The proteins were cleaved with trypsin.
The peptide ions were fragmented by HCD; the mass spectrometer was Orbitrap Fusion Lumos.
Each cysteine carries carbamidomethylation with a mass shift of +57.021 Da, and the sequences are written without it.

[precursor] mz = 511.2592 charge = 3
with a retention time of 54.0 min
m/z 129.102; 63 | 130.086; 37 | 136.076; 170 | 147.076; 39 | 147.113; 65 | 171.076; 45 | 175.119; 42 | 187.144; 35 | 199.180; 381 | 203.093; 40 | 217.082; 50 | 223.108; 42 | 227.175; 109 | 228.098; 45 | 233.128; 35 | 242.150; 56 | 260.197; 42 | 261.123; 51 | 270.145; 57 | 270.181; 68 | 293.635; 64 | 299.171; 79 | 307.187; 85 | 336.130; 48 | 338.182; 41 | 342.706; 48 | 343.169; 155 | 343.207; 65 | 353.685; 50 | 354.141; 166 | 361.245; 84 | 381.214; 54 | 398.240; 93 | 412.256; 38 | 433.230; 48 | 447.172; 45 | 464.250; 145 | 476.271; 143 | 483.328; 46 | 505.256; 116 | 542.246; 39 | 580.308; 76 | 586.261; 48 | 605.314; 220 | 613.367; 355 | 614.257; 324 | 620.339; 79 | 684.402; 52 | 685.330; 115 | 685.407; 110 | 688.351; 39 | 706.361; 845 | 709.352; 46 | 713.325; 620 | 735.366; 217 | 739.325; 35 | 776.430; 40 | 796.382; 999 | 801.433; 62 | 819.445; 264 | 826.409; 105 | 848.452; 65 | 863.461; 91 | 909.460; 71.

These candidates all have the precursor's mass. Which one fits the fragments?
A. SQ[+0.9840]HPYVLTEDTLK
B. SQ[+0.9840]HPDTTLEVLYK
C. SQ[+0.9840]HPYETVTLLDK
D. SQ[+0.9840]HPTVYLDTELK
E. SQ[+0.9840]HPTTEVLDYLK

Pick A, SQ[+0.9840]HPYVLTEDTLK.

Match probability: 98%
What each peak is: 129.102 = y1-H2O, 130.086 = y1-NH3, 136.076 = imm Y, 147.113 = y1, 217.082 = b2, 233.128 = int(PY-CO), 260.197 = y2, 261.123 = int(PY), 336.130 = b3-H2O, 353.685 = y6 2+, 354.141 = b3, 361.245 = y3, 447.172 = int(TEDT), 476.271 = y4, 505.256 = p-H2O 3+, 586.261 = b10 2+, 605.314 = y5, 614.257 = b5, 685.330 = a6, 688.351 = y6-H2O, 706.361 = y6, 713.325 = b6, 801.433 = y7-H2O, 819.445 = y7, 826.409 = b7